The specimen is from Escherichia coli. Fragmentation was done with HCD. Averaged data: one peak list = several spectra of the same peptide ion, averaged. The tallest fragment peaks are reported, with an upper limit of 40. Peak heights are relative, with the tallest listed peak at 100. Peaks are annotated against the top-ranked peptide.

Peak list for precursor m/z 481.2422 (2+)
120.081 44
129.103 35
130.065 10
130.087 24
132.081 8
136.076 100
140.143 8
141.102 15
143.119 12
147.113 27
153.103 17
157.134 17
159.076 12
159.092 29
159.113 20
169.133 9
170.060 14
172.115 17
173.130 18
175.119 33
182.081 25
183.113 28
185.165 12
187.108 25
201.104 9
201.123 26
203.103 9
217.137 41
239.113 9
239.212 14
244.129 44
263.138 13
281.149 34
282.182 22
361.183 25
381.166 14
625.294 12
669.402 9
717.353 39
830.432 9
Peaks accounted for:
| m/z | ion |
|---|---|
| 175.12 | y1+ +R |
| 361.18 | y3+ +GE |
| 717.35 | y7+ |
| 830.43 | y8+ +L |
| 217.14 | a2+ |
Likeliest peptide: MLGALDGER, probability 0.99
Mods: none
Molecular formula: C39H68N12O14S
Calculated mass: 960.4699 Da
Intensity explained: 17%
Cleavages seen: 4 of 8